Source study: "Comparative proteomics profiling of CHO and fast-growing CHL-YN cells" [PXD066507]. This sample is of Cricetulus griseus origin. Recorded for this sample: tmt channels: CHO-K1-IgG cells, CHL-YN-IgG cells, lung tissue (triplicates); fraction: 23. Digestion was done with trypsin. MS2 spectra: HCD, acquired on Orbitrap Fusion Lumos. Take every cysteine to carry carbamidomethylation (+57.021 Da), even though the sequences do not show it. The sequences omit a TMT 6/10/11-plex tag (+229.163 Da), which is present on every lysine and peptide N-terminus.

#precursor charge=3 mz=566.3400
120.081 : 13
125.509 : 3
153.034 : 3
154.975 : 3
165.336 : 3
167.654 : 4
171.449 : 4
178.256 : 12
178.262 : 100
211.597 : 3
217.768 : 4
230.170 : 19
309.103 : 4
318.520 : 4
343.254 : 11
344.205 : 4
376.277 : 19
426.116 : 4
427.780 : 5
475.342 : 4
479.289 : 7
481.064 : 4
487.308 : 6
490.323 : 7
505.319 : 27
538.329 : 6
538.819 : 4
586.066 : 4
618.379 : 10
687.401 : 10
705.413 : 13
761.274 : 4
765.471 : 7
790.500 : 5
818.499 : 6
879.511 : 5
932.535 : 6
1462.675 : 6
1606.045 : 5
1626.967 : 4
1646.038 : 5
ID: LFQSLNFLEK, probability 99%
Modified residues: only the fixed ones | Elemental formula: C75[13C]8H131N15[15N]2O20 | Theoretical neutral mass: 1695.9965 Da | Precursor error: +1.0 ppm | Intensity explained: 44% | Bonds covered: 8 of 9 | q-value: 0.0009 | Order taken from the database: F7-L8
Peak identities: y1 (376.277); y2 (505.319); y4 (765.471); y5 (879.511); b1 (343.254); b2 (490.323); b3 (618.379); b4 (705.413); b5 (818.499); b6 (932.535); y2-H2O (487.308); b4-H2O (687.401); a5 (790.500); imm. F (120.081); whole tag (230.170)